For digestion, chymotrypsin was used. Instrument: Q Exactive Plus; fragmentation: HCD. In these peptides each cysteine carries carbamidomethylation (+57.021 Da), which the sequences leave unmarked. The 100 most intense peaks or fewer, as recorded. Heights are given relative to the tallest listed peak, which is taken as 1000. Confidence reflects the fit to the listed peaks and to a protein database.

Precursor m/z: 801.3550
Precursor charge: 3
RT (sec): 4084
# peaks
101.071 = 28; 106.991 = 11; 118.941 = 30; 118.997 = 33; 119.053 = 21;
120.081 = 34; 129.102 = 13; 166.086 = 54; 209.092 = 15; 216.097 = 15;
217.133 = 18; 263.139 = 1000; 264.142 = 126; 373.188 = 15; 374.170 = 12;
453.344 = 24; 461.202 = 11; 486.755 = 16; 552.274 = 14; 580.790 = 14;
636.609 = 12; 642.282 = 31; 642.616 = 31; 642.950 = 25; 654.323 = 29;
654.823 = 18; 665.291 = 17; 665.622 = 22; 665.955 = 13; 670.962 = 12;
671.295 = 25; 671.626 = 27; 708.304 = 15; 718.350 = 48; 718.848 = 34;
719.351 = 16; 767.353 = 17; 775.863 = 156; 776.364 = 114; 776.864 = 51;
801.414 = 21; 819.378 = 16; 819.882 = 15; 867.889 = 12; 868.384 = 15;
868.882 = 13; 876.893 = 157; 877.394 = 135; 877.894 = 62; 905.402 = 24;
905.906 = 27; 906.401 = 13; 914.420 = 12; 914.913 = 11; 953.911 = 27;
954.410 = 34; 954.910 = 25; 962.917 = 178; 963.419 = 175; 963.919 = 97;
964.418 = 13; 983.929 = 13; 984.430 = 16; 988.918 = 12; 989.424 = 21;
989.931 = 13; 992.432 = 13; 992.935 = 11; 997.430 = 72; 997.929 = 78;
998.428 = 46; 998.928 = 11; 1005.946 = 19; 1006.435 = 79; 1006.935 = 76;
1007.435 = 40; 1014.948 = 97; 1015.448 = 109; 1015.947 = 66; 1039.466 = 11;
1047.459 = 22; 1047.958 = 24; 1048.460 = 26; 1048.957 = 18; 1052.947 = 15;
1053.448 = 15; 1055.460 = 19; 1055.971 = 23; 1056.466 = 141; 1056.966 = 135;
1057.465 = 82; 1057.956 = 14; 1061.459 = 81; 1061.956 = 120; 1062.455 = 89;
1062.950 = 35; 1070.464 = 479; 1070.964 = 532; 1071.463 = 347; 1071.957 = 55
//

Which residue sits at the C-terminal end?
F = phenylalanine.

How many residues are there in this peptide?
Number of residues: 20.

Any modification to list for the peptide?
The answer is no.

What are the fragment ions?
263.139 y2, 1070.964 b18 2+ M+1, 1070.464 b18 2+, 1071.463 b18 2+ M+2, 962.917 b16 2+, 963.419 b16 2+ M+1, 876.893 b14 2+, 775.863 b12 2+, 877.394 b14 2+ M+1, 264.142 y2 M+1, 1061.956 b18-NH3 2+, 776.364 b12 2+ M+1, 963.919 b16 2+ M+2, 1062.455 b18-NH3 2+ M+1, 1061.459 b18-H2O 2+, 1006.435 b17 2+, 997.929 b17-H2O 2+ M+1, 1006.935 b17 2+ M+1, 997.430 b17-H2O 2+, 877.894 b14 2+ M+2, 1071.957 b18 2+ M+3, 166.086 y1, 776.864 b12 2+ M+2, 718.350 b11 2+, 998.428 b17-H2O 2+ M+2, 1007.435 b17 2+ M+2, 1062.950 b18-NH3 2+ M+2, 954.410 b16-NH3 2+, 718.848 b11 2+ M+1, 120.081 F immonium, 654.323 b10 2+, 101.071 Q immonium, 905.906 b15 2+ M+1, 953.911 b16-H2O 2+, 954.910 b16-NH3 2+ M+1, 905.402 b15 2+, 654.823 b10 2+ M+1, 767.353 b12-NH3 2+, 719.351 b11 2+ M+2, 486.755 b7 2+, 819.378 b13 2+, 373.188 y3-H2O, 216.097 internal-SQ, 868.384 b14-NH3 2+, 819.882 b13 2+ M+1, 580.790 b9 2+, 552.274 b8 2+, 868.882 b14-NH3 2+ M+1, 964.418 b16 2+ M+3, 906.401 b15 2+ M+2, 374.170 y3-NH3, 867.889 b14-H2O 2+, 998.928 b17-H2O 2+ M+3, 461.202 y4-NH3

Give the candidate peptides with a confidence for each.
1. RRCKLEEMGFQDSDGDSQPF, confident, 99%

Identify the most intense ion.
Peak m/z 263.139 -> y2: the last 2 residues (PF), charge 1+.

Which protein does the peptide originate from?
Septin-8 (SEPTIN8, Q92599), residues 301 to 320.

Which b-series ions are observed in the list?
b7, b8, b9, b10, b11, b12, b13, b14, b15, b16, b17 and b18.